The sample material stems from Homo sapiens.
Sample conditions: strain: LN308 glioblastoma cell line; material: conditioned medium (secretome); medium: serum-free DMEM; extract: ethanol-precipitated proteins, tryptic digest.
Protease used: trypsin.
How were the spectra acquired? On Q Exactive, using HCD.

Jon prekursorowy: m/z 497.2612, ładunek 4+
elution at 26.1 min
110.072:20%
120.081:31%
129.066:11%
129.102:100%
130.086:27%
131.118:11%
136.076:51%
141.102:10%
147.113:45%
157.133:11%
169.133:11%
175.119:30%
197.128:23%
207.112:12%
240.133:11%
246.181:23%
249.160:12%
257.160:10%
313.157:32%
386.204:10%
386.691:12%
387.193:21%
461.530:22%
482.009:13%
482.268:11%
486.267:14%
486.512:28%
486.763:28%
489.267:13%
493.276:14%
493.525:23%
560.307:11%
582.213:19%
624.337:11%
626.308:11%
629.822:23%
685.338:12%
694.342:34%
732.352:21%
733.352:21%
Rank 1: [Carbamidomethyl]-AKQTLENERGELANEVK, 80%; or AK[Carbamidomethyl]QTLENERGELANEVK, 5%
Precursor neutral mass: 1985.016 Da
Annotation for the leading candidate: 147.113 -> y1, 246.181 -> y2, 489.267 -> y4, 560.307 -> y5, 629.822 -> y11++, 694.342 -> y12++, 129.066 -> b1, 257.160 -> b2, 486.267 -> b4, 129.102 -> y1-H2O, 130.086 -> y1-NH3, 685.338 -> y12-H2O++, 240.133 -> b2-NH3, 120.081 -> b2-H2O++